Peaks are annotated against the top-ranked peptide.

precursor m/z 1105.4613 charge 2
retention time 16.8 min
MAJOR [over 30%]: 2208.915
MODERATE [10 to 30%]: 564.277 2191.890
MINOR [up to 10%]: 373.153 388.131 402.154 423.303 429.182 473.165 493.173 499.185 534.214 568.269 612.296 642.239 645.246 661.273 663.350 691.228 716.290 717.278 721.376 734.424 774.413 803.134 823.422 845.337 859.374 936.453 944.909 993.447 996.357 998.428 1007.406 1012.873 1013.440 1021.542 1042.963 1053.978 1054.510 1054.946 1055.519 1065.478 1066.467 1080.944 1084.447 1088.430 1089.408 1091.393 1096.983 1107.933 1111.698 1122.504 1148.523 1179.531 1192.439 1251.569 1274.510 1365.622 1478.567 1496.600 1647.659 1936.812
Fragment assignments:
564.277  y4+
663.350  y5+
936.453  y8+
1065.478  y9+
1122.504  y10+
1251.569  y11+
1365.622  y12+
1936.812  y17+
645.246  b5+
716.290  b6+
845.337  b7+
1088.430  b9+
499.185  b4-H2O+
Call: [Carbamidomethyl]-SEQDQAENEGEDSAVLM[Oxidation]ER
How sure: 0.60
Competing matches: SE[Carbamidomethyl]QDQAENEGEDSAVLM[Oxidation]ER, 0.10; something unlisted, 0.30
Localization is not certain.

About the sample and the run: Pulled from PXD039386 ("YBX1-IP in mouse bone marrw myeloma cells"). This one is from Mus musculus. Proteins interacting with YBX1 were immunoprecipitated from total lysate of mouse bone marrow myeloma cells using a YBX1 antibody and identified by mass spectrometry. Recorded for this sample: material: bone marrow myeloma cells; treatment: immunoprecipitation with anti-YBX1 antibody; extract: YBX1 immunoprecipitate, in-gel trypsin digest. Digestion protease: trypsin. These are CID spectra acquired on Q Exactive HF.